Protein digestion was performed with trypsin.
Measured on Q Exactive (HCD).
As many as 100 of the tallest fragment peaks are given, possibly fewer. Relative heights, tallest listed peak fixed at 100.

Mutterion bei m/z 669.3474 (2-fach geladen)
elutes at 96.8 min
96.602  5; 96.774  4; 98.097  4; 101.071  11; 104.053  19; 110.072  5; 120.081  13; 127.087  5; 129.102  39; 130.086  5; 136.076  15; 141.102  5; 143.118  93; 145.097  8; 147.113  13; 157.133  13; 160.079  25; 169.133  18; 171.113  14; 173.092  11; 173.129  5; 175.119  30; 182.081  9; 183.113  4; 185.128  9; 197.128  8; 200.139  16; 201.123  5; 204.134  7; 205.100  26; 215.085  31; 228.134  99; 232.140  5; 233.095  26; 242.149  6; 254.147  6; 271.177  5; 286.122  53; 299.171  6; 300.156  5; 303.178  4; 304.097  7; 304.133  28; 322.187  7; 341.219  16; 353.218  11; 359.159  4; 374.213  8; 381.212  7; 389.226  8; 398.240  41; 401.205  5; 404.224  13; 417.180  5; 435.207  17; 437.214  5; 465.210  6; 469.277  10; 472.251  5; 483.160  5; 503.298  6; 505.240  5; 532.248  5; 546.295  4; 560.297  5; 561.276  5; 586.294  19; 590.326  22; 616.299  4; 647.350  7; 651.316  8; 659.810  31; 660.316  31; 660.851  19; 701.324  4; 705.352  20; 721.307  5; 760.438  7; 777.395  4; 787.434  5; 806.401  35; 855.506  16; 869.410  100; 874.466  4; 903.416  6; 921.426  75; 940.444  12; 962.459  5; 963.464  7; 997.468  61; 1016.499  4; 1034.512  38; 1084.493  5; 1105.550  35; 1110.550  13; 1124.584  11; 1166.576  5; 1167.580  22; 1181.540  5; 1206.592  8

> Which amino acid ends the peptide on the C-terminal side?
That is arginine (R).

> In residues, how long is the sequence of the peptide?
Number of residues: 13.

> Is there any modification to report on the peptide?
Yes, the peptide has carbamidomethylation on the N-terminus.

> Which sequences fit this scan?
(cam)-IGIGAPADNPAER
Conf.: 85%

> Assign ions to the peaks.
143.118 -> a1 | 171.113 -> b1 | 175.119 -> y1 | 200.139 -> a2 | 228.134 -> b2 | 242.149 -> IGA internal | 299.171 -> GIGA internal | 341.219 -> b3 | 398.240 -> b4 | 435.207 -> y8++ | 469.277 -> b5 | 472.251 -> y4 | 586.294 -> y5 | 701.324 -> y6 | 869.410 -> y8 | 940.444 -> y9 | 997.468 -> y10 | 1110.550 -> y11 | 1167.580 -> y12

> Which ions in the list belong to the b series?
b1, b2, b3, b4 and b5.

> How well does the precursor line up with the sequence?
Compared with the calculated m/z (669.3440), the error amounts to +5.0 ppm.

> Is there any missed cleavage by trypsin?
No.

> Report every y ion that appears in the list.
y1, y4, y5, y6, y8, y9, y10, y11 and y12.